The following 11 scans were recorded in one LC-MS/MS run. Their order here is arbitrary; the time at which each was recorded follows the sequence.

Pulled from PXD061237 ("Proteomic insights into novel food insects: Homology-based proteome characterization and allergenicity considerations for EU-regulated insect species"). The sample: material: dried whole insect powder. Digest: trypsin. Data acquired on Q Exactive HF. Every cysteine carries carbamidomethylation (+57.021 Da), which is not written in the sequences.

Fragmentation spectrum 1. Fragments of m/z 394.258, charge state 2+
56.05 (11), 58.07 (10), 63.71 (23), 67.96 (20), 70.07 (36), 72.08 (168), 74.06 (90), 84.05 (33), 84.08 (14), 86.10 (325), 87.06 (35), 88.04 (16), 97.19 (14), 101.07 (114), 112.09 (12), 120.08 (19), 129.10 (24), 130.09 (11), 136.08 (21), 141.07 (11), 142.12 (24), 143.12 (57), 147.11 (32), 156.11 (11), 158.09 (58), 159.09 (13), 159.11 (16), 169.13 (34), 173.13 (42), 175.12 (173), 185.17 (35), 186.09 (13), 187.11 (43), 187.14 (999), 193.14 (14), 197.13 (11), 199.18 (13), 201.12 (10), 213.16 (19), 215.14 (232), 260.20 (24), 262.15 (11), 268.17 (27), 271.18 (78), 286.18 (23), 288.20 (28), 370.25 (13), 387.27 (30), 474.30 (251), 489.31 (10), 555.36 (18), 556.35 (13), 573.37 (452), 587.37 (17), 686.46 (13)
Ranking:
  TLVSVLR	firm
Identified fragments:
56.05 11 none
58.07 10 none
63.71 23 none
67.96 20 none
70.07 36 none
72.08 168 immonium V
74.06 90 a_1
84.05 33 none
84.08 14 none
86.10 325 immonium L/I
87.06 35 none
88.04 16 none
97.19 14 none
101.07 114 none
112.09 12 immonium R-17
120.08 19 none
129.10 24 none
130.09 11 none
136.08 21 none
141.07 11 none
142.12 24 none
143.12 57 none
147.11 32 none
156.11 11 none
158.09 58 y_1-17
159.09 13 none
159.11 16 internal VS-28
169.13 34 none
173.13 42 none
175.12 173 y_1
185.17 35 internal LV-28
186.09 13 none
187.11 43 internal VS
187.14 999 a_2
193.14 14 none
197.13 11 b_2-18
199.18 13 none
201.12 10 none
213.16 19 internal LV
215.14 232 b_2
260.20 24 none
262.15 11 none
268.17 27 internal VSV-18
271.18 78 y_2-17
286.18 23 internal VSV
288.20 28 y_2
370.25 13 y_3-17
387.27 30 y_3
474.30 251 y_4
489.31 10 none
555.36 18 y_5-18
556.35 13 y_5-17
573.37 452 y_5
587.37 17 none
686.46 13 y_6
Recorded at 28.3 min

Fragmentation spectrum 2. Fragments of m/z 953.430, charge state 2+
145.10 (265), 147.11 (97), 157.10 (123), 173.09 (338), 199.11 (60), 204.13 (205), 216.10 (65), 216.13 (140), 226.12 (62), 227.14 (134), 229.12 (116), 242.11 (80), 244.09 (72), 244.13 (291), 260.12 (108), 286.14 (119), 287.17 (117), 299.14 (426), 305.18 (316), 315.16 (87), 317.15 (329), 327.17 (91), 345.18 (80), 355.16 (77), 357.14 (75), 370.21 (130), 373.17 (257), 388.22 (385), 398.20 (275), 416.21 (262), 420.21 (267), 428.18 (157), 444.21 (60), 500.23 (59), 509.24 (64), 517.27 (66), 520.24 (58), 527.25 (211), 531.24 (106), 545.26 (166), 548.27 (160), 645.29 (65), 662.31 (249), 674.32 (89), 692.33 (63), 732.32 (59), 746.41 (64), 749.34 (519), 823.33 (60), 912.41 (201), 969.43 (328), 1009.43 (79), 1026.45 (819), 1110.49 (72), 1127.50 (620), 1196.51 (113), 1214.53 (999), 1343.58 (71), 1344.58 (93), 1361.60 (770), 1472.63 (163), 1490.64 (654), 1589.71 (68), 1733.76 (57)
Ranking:
  TASGVEFSTGGYSNQDTGK	firm
Identified fragments:
145.10 265 a_2
147.11 97 y_1
157.10 123 internal GV
173.09 338 b_2
199.11 60 none
204.13 205 y_2
216.10 65 internal ASG
216.13 140 none
226.12 62 internal SGV-18
227.14 134 none
229.12 116 internal VE
242.11 80 b_3-18
244.09 72 internal QD
244.13 291 internal SGV
260.12 108 b_3
286.14 119 internal GVE
287.17 117 y_3-18
299.14 426 b_4-18
305.18 316 y_3
315.16 87 internal ASGV
317.15 329 b_4
327.17 91 none
345.18 80 none
355.16 77 none
357.14 75 none
370.21 130 none
373.17 257 internal SGVE
388.22 385 a_5
398.20 275 b_5-18
416.21 262 b_5
420.21 267 y_4
428.18 157 none
444.21 60 none
500.23 59 none
509.24 64 none
517.27 66 none
520.24 58 none
527.25 211 b_6-18
531.24 106 y_5-17
545.26 166 b_6
548.27 160 y_5
645.29 65 y_6-17
662.31 249 y_6
674.32 89 b_7-18
692.33 63 b_7
732.32 59 y_7-17
746.41 64 none
749.34 519 y_7
823.33 60 none
912.41 201 y_8
969.43 328 y_9
1009.43 79 y_10-17
1026.45 819 y_10
1110.49 72 none
1127.50 620 y_11
1196.51 113 y_12-18
1214.53 999 y_12
1343.58 71 y_13-18
1344.58 93 y_13-17
1361.60 770 y_13
1472.63 163 y_14-18
1490.64 654 y_14
1589.71 68 y_15
1733.76 57 y_17
Recorded at 24.7 min

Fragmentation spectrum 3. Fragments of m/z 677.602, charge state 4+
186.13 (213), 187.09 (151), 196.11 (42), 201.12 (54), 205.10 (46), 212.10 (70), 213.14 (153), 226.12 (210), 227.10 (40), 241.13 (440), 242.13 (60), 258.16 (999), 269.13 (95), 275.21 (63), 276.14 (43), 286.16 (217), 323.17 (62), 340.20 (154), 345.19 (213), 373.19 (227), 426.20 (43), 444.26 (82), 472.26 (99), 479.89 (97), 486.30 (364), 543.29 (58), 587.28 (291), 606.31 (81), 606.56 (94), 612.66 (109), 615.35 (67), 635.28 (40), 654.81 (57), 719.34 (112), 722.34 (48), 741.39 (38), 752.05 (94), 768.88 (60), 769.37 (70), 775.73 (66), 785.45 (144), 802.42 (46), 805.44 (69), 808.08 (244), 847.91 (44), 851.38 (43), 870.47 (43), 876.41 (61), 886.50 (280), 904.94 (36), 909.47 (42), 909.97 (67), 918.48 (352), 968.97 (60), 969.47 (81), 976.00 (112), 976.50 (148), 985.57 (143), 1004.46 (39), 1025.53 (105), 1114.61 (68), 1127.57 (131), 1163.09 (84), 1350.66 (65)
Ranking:
  WVPAGFIDPDKTEHEVTGLEPNKK	firm
Identified fragments:
186.13 213 none
187.09 151 none
196.11 42 none
201.12 54 internal VT
205.10 46 internal GF
212.10 70 internal PN
213.14 153 none
226.12 210 internal PAG
227.10 40 internal EP
241.13 440 none
242.13 60 none
258.16 999 a_2
269.13 95 none
275.21 63 y_2
276.14 43 internal AGF
286.16 217 b_2
323.17 62 none
340.20 154 internal PNK
345.19 213 none
373.19 227 internal PAGF
426.20 43 none
444.26 82 none
472.26 99 none
479.89 97 none
486.30 364 y_4
543.29 58 none
587.28 291 none
606.31 81 y_22^4+
606.56 94 y_22^4+ isotope
612.66 109 none
615.35 67 y_5
635.28 40 none
654.81 57 none
719.34 112 none
722.34 48 none
741.39 38 none
752.05 94 y_20^3+
768.88 60 none
769.37 70 none
775.73 66 y_21^3+
785.45 144 y_7
802.42 46 none
805.44 69 y_14^2+
808.08 244 y_22^3+
847.91 44 none
851.38 43 none
870.47 43 none
876.41 61 none
886.50 280 y_8
904.94 36 none
909.47 42 none
909.97 67 none
918.48 352 none
968.97 60 none
969.47 81 none
976.00 112 none
976.50 148 none
985.57 143 y_9
1004.46 39 none
1025.53 105 y_18^2+
1114.61 68 y_10
1127.57 131 y_20^2+
1163.09 84 y_21^2+
1350.66 65 none
Recorded at 35.4 min

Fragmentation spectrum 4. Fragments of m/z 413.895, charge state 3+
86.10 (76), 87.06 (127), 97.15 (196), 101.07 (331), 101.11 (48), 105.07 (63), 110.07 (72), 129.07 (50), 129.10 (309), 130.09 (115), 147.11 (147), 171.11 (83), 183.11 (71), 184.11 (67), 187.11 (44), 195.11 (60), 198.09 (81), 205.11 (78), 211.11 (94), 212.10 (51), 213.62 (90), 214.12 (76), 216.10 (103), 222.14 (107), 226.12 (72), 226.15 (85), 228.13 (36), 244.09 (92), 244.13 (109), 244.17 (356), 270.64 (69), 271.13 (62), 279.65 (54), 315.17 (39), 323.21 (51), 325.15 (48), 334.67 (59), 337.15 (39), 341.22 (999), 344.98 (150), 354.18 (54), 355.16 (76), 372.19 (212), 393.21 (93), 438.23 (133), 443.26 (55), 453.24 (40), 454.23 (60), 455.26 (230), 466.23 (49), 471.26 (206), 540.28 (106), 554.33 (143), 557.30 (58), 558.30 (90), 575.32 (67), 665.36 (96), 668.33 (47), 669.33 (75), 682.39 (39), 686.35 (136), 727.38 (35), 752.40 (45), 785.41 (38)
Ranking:
  KDQVSQVNPPK	firm
Identified fragments:
86.10 76 none
87.06 127 immonium N
97.15 196 none
101.07 331 immonium Q
101.11 48 a_1
105.07 63 none
110.07 72 none
129.07 50 none
129.10 309 y_1-18
130.09 115 y_1-17
147.11 147 y_1
171.11 83 y_3^2+
183.11 71 none
184.11 67 internal NP-28
187.11 44 internal VS
195.11 60 internal PP
198.09 81 internal SQ-18
205.11 78 none
211.11 94 none
212.10 51 internal NP
213.62 90 none
214.12 76 internal VN
216.10 103 internal SQ
222.14 107 none
226.12 72 b_2-18
226.15 85 y_2-18
228.13 36 y_4^2+
244.09 92 internal DQ
244.13 109 b_2
244.17 356 y_2
270.64 69 b_5-18^2+
271.13 62 b_5-17^2+
279.65 54 b_5^2+
315.17 39 internal QVS
323.21 51 y_3-18
325.15 48 none
334.67 59 b_6-18^2+
337.15 39 none
341.22 999 y_3
344.98 150 none
354.18 54 b_3-18
355.16 76 b_3-17
372.19 212 b_3
393.21 93 b_7^2+
438.23 133 y_4-17
443.26 55 a_4
453.24 40 b_4-18
454.23 60 b_4-17
455.26 230 y_4
466.23 49 none
471.26 206 b_4
540.28 106 b_5-18
554.33 143 y_5
557.30 58 none
558.30 90 none
575.32 67 none
665.36 96 y_6-17
668.33 47 b_6-18
669.33 75 b_6-17
682.39 39 y_6
686.35 136 b_6
727.38 35 none
752.40 45 y_7-17
785.41 38 b_7
Recorded at 8.1 min

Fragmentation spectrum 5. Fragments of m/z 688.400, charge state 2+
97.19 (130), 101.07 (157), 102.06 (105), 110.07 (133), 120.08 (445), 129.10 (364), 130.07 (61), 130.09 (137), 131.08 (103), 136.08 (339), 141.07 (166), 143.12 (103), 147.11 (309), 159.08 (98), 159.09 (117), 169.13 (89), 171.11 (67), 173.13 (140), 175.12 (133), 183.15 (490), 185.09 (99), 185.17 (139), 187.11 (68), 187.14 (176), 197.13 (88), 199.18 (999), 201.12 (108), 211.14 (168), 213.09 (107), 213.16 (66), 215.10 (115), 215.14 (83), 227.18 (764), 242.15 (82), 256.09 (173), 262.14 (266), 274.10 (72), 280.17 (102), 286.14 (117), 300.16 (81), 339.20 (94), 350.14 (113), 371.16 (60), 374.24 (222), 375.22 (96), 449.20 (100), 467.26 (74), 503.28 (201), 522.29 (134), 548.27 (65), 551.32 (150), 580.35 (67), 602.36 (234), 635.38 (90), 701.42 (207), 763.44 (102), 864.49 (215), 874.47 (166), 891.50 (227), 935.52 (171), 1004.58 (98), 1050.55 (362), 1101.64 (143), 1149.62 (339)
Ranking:
  LLVDAYVVEGGLK	firm
Identified fragments:
97.19 130 none
101.07 157 none
102.06 105 immonium E
110.07 133 none
120.08 445 none
129.10 364 y_1-18
130.07 61 none
130.09 137 y_1-17
131.08 103 none
136.08 339 immonium Y
141.07 166 none
143.12 103 none
147.11 309 y_1
159.08 98 none
159.09 117 none
169.13 89 none
171.11 67 none
173.13 140 none
175.12 133 none
183.15 490 none
185.09 99 none
185.17 139 none
187.11 68 none
187.14 176 none
197.13 88 none
199.18 999 a_2
201.12 108 none
211.14 168 none
213.09 107 none
213.16 66 none
215.10 115 none
215.14 83 none
227.18 764 b_2
242.15 82 none
256.09 173 none
262.14 266 none
274.10 72 none
280.17 102 none
286.14 117 internal VDA
300.16 81 none
339.20 94 none
350.14 113 internal DAY
371.16 60 none
374.24 222 y_4
375.22 96 none
449.20 100 internal VDAY
467.26 74 none
503.28 201 y_5
522.29 134 none
548.27 65 none
551.32 150 none
580.35 67 none
602.36 234 y_6
635.38 90 none
701.42 207 y_7
763.44 102 none
864.49 215 y_8
874.47 166 none
891.50 227 none
935.52 171 y_9
1004.58 98 none
1050.55 362 y_10
1101.64 143 none
1149.62 339 y_11
Recorded at 42.8 min

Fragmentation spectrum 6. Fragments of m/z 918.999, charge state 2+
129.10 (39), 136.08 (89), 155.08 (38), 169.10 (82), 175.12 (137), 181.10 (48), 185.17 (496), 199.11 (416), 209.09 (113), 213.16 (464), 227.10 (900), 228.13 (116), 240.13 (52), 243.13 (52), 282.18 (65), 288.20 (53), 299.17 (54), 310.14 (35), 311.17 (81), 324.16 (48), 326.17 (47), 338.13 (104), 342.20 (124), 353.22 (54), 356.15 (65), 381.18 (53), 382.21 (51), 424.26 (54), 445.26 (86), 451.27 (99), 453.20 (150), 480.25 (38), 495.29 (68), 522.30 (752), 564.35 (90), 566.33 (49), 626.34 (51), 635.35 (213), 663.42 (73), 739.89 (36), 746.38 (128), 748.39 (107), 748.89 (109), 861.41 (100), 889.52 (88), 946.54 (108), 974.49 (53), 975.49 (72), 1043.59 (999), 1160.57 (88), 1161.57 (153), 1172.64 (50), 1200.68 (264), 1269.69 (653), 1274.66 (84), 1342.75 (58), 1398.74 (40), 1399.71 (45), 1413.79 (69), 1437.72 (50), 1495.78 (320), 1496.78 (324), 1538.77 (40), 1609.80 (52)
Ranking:
  VIEPEPEPGPEVIYLR	firm
Identified fragments:
129.10 39 none
136.08 89 immonium Y
155.08 38 internal PG
169.10 82 none
175.12 137 y_1
181.10 48 none
185.17 496 a_2
199.11 416 internal EP-28
209.09 113 internal EP-18
213.16 464 b_2
227.10 900 internal EP
228.13 116 none
240.13 52 none
243.13 52 internal IE
282.18 65 none
288.20 53 y_2
299.17 54 none
310.14 35 none
311.17 81 none
324.16 48 internal PEP
326.17 47 internal PEV
338.13 104 internal EPE-18
342.20 124 b_3
353.22 54 none
356.15 65 internal EPE
381.18 53 internal PEPG
382.21 51 none
424.26 54 none
445.26 86 none
451.27 99 y_3
453.20 150 internal EPEP
480.25 38 internal PGPEV
495.29 68 none
522.30 752 y_9^2+
564.35 90 y_4
566.33 49 none
626.34 51 y_11-18^2+
635.35 213 y_11^2+
663.42 73 y_5
739.89 36 none
746.38 128 none
748.39 107 y_13^2+
748.89 109 y_13^2+ isotope
861.41 100 none
889.52 88 y_7
946.54 108 y_8
974.49 53 none
975.49 72 none
1043.59 999 y_9
1160.57 88 none
1161.57 153 none
1172.64 50 y_10
1200.68 264 none
1269.69 653 y_11
1274.66 84 none
1342.75 58 none
1398.74 40 y_12
1399.71 45 none
1413.79 69 none
1437.72 50 none
1495.78 320 y_13
1496.78 324 y_13 isotope
1538.77 40 none
1609.80 52 none
Recorded at 42.0 min

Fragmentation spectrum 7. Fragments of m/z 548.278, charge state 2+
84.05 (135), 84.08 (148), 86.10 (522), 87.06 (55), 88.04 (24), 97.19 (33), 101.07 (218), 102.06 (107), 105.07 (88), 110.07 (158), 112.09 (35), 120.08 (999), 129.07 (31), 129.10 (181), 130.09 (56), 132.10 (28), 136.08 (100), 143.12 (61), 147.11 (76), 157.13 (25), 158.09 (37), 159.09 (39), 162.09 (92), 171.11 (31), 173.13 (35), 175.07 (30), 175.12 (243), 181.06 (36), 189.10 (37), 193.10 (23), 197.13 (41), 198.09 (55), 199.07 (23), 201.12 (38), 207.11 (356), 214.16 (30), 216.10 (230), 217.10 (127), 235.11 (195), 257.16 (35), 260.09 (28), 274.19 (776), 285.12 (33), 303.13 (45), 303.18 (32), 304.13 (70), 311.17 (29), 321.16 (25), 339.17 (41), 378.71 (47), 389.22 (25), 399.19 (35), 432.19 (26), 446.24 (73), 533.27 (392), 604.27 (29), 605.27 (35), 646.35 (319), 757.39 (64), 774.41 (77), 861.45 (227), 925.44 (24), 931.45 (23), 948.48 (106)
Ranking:
  FSSQLSGDVR	firm
Identified fragments:
84.05 135 immonium Q-17
84.08 148 none
86.10 522 immonium L/I
87.06 55 none
88.04 24 immonium D
97.19 33 none
101.07 218 immonium Q
102.06 107 none
105.07 88 none
110.07 158 none
112.09 35 immonium R-17
120.08 999 immonium F
129.07 31 none
129.10 181 none
130.09 56 none
132.10 28 none
136.08 100 none
143.12 61 none
147.11 76 none
157.13 25 none
158.09 37 y_1-17
159.09 39 none
162.09 92 none
171.11 31 none
173.13 35 internal LS-28
175.07 30 internal SS
175.12 243 y_1
181.06 36 none
189.10 37 none
193.10 23 none
197.13 41 none
198.09 55 internal SQ-18
199.07 23 none
201.12 38 internal LS
207.11 356 a_2
214.16 30 none
216.10 230 internal SQ
217.10 127 b_2-18
235.11 195 b_2
257.16 35 y_2-17
260.09 28 internal SGD
274.19 776 y_2
285.12 33 internal SSQ-18
303.13 45 internal SSQ
303.18 32 none
304.13 70 b_3-18
311.17 29 none
321.16 25 none
339.17 41 none
378.71 47 y_7-18^2+
389.22 25 y_3
399.19 35 none
432.19 26 b_4-18
446.24 73 y_4
533.27 392 y_5
604.27 29 none
605.27 35 none
646.35 319 y_6
757.39 64 y_7-17
774.41 77 y_7
861.45 227 y_8
925.44 24 none
931.45 23 y_9-17
948.48 106 y_9
Recorded at 21.6 min

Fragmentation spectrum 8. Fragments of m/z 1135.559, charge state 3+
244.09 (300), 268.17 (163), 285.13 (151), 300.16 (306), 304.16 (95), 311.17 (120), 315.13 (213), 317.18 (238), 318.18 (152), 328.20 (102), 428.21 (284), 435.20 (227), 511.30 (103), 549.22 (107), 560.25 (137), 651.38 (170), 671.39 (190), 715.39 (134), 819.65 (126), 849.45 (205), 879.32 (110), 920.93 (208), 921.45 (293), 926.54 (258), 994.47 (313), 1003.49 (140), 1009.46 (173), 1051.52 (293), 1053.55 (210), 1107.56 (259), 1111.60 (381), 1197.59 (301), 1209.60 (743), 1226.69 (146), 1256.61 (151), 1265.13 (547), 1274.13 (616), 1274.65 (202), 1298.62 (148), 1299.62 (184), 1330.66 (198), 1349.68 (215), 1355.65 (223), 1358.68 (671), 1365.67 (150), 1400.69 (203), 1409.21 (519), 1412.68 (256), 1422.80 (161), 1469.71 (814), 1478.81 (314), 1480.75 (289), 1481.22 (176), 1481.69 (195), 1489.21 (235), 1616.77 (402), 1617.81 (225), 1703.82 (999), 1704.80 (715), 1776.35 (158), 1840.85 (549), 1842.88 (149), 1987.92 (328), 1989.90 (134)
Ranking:
  LADQCTGLQGFLIFHSFGGGTGSGFTSLLMER	firm
Identified fragments:
244.09 300 internal DQ
268.17 163 none
285.13 151 internal FH
300.16 306 b_3
304.16 95 y_2
311.17 120 none
315.13 213 internal ADQ
317.18 238 none
318.18 152 internal GFL
328.20 102 none
428.21 284 b_4
435.20 227 y_3
511.30 103 internal LIFH
549.22 107 none
560.25 137 none
651.38 170 none
671.39 190 none
715.39 134 none
819.65 126 none
849.45 205 y_7
879.32 110 none
920.93 208 y_18^2+
921.45 293 none
926.54 258 none
994.47 313 y_19^2+
1003.49 140 none
1009.46 173 none
1051.52 293 none
1053.55 210 y_9
1107.56 259 y_21^2+
1111.60 381 none
1197.59 301 y_11
1209.60 743 y_23^2+
1226.69 146 none
1256.61 151 none
1265.13 547 y_24-17^2+
1274.13 616 none
1274.65 202 none
1298.62 148 y_12
1299.62 184 none
1330.66 198 none
1349.68 215 y_26-18^2+
1355.65 223 y_13
1358.68 671 y_26^2+
1365.67 150 none
1400.69 203 b_13-17
1409.21 519 y_27^2+
1412.68 256 y_14
1422.80 161 none
1469.71 814 y_15
1478.81 314 none
1480.75 289 none
1481.22 176 none
1481.69 195 none
1489.21 235 y_28^2+
1616.77 402 y_16
1617.81 225 none
1703.82 999 y_17
1704.80 715 none
1776.35 158 none
1840.85 549 y_18
1842.88 149 none
1987.92 328 y_19
1989.90 134 none
Recorded at 61.0 min

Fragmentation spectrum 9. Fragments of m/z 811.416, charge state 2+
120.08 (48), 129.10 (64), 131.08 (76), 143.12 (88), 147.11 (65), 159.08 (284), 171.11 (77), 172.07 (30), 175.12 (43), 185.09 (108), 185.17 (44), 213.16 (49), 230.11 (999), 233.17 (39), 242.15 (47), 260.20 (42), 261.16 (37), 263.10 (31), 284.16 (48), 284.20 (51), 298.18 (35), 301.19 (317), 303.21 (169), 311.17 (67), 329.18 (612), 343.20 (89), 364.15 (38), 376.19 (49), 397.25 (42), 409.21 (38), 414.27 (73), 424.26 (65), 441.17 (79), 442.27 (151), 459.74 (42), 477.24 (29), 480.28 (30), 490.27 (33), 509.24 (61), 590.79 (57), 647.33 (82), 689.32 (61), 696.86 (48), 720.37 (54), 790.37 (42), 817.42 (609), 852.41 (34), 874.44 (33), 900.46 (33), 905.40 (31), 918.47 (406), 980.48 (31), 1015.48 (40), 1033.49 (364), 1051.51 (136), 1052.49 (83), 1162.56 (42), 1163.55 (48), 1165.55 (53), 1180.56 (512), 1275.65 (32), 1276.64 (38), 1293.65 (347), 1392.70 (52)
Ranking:
  SAAVLFDTPGSSADRK	firm
Identified fragments:
120.08 48 immonium F
129.10 64 y_1-18
131.08 76 a_2
143.12 88 internal AV-28
147.11 65 y_1
159.08 284 b_2
171.11 77 internal AV
172.07 30 none
175.12 43 none
185.09 108 none
185.17 44 internal VL-28
213.16 49 internal VL
230.11 999 b_3
233.17 39 internal LF-28
242.15 47 internal AAV
260.20 42 none
261.16 37 internal LF
263.10 31 internal FD
284.16 48 none
284.20 51 internal AVL
298.18 35 none
301.19 317 a_4
303.21 169 y_2
311.17 67 b_4-18
329.18 612 b_4
343.20 89 none
364.15 38 internal FDT
376.19 49 internal LFD
397.25 42 none
409.21 38 y_8^2+
414.27 73 a_5
424.26 65 b_5-18
441.17 79 none
442.27 151 b_5
459.74 42 y_9^2+
477.24 29 internal LFDT
480.28 30 none
490.27 33 none
509.24 61 none
590.79 57 y_11^2+
647.33 82 y_12^2+
689.32 61 none
696.86 48 y_13^2+
720.37 54 y_7
790.37 42 none
817.42 609 y_8
852.41 34 none
874.44 33 none
900.46 33 y_9-18
905.40 31 none
918.47 406 y_9
980.48 31 none
1015.48 40 y_10-18
1033.49 364 y_10
1051.51 136 none
1052.49 83 none
1162.56 42 none
1163.55 48 none
1165.55 53 none
1180.56 512 y_11
1275.65 32 y_12-18
1276.64 38 y_12-18 isotope
1293.65 347 y_12
1392.70 52 none
Recorded at 25.8 min

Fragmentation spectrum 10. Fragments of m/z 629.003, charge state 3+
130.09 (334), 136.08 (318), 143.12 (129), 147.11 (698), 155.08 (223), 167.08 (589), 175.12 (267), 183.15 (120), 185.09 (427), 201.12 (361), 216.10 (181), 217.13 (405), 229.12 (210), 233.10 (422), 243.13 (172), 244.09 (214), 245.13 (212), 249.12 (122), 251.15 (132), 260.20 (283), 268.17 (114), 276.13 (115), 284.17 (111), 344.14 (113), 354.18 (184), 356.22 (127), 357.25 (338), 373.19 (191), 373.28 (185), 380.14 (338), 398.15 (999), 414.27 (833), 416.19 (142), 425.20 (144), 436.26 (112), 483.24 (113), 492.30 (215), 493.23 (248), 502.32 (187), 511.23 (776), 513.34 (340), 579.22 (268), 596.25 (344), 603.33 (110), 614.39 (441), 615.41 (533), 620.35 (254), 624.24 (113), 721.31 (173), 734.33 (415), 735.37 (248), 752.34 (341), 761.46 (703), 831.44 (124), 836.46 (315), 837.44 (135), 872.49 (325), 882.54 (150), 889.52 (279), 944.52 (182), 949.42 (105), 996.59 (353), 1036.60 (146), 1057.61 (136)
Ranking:
  EMHIPGSPFQFTVGPLK	firm
Identified fragments:
130.09 334 y_1-17
136.08 318 none
143.12 129 none
147.11 698 y_1
155.08 223 internal PG
167.08 589 internal SP-18
175.12 267 none
183.15 120 none
185.09 427 internal SP
201.12 361 internal TV
216.10 181 none
217.13 405 internal PF-28
229.12 210 none
233.10 422 a_2
243.13 172 none
244.09 214 none
245.13 212 internal PF
249.12 122 internal FT
251.15 132 internal HI
260.20 283 y_2
268.17 114 internal IPG
276.13 115 internal FQ
284.17 111 none
344.14 113 none
354.18 184 none
356.22 127 none
357.25 338 y_3
373.19 191 internal PFQ
373.28 185 none
380.14 338 b_3-18
398.15 999 b_3
414.27 833 y_4
416.19 142 b_8-18^2+
425.20 144 b_8^2+
436.26 112 y_8-18^2+
483.24 113 a_4
492.30 215 none
493.23 248 b_4-18
502.32 187 none
511.23 776 b_4
513.34 340 y_5
579.22 268 none
596.25 344 none
603.33 110 none
614.39 441 y_6
615.41 533 none
620.35 254 none
624.24 113 none
721.31 173 none
734.33 415 b_7-18
735.37 248 none
752.34 341 b_7
761.46 703 y_7
831.44 124 none
836.46 315 none
837.44 135 none
872.49 325 y_8-17
882.54 150 none
889.52 279 y_8
944.52 182 none
949.42 105 none
996.59 353 none
1036.60 146 none
1057.61 136 none
Recorded at 47.0 min

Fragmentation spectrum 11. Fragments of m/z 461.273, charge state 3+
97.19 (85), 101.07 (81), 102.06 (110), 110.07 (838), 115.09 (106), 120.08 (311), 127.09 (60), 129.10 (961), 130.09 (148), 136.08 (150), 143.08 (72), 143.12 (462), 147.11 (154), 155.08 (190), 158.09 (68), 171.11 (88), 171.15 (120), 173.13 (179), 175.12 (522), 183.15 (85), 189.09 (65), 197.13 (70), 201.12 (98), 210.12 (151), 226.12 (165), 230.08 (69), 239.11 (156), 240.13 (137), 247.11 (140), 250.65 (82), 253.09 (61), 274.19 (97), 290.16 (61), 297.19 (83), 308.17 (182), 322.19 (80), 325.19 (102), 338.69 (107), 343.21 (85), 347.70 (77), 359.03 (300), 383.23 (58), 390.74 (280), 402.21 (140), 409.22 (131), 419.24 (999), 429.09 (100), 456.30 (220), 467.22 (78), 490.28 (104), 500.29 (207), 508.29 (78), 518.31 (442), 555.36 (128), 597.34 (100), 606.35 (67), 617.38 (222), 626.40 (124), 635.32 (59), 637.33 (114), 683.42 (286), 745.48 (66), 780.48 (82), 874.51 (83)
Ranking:
  AVHTVEKVVPFR	firm
Identified fragments:
97.19 85 none
101.07 81 none
102.06 110 immonium E
110.07 838 immonium H
115.09 106 none
120.08 311 immonium F
127.09 60 none
129.10 961 none
130.09 148 none
136.08 150 none
143.08 72 none
143.12 462 a_2
147.11 154 none
155.08 190 none
158.09 68 y_1-17
171.11 88 b_2
171.15 120 none
173.13 179 internal TV-28
175.12 522 y_1
183.15 85 none
189.09 65 none
197.13 70 internal VP
201.12 98 internal TV
210.12 151 y_3^2+
226.12 165 none
230.08 69 none
239.11 156 internal HT
240.13 137 none
247.11 140 none
250.65 82 none
253.09 61 none
274.19 97 none
290.16 61 b_3-18
297.19 83 none
308.17 182 b_3
322.19 80 y_2
325.19 102 none
338.69 107 none
343.21 85 none
347.70 77 none
359.03 300 none
383.23 58 none
390.74 280 none
402.21 140 y_3-17
409.22 131 b_4
419.24 999 y_3
429.09 100 none
456.30 220 none
467.22 78 internal HTVE
490.28 104 b_5-18
500.29 207 none
508.29 78 b_5
518.31 442 y_4
555.36 128 none
597.34 100 y_10-18^2+
606.35 67 y_10^2+
617.38 222 y_5
626.40 124 none
635.32 59 none
637.33 114 b_6
683.42 286 none
745.48 66 y_6
780.48 82 none
874.51 83 y_7
Recorded at 21.3 min